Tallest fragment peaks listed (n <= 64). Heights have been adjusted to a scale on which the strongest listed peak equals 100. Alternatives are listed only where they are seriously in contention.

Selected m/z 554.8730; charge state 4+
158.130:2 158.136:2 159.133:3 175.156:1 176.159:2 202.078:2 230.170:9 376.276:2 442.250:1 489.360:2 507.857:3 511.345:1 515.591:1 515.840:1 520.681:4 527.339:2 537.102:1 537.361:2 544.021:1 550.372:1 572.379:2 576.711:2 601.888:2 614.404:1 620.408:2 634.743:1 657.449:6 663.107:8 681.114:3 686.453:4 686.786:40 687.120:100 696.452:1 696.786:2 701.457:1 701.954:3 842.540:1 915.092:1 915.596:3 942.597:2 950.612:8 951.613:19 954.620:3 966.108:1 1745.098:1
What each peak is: 376.276 -> y1, 489.360 -> y2, 657.449 -> y4, 507.857 -> y5++, 572.379 -> y6++, 544.021 -> y8+++, 601.888 -> b4++, 520.681 -> b5+++, 576.711 -> b7+++, 614.404 -> b8+++, 550.372 -> p-H2O++++, 230.170 -> tag ion
Putative peptide: (tmt)-K(tmt)K(tmt)EEK(tmt)PALK(tmt)
Confidence: highly likely
Alternatives: none
Modifications: a TMT 6/10/11-plex tag on the N-terminus, a TMT 6/10/11-plex tag on K1, a TMT 6/10/11-plex tag on K2, a TMT 6/10/11-plex tag on K5 and a TMT 6/10/11-plex tag on K9
Precursor mass error: -0.6 ppm
Bonds covered: 6 of 8
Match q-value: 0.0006

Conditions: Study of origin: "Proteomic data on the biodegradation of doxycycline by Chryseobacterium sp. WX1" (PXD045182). The sample material stems from Chryseobacterium sp. P567. The protein sample was treated with trypsin for digestion. Spectra were recorded on Orbitrap Exploris 480 using HCD fragmentation.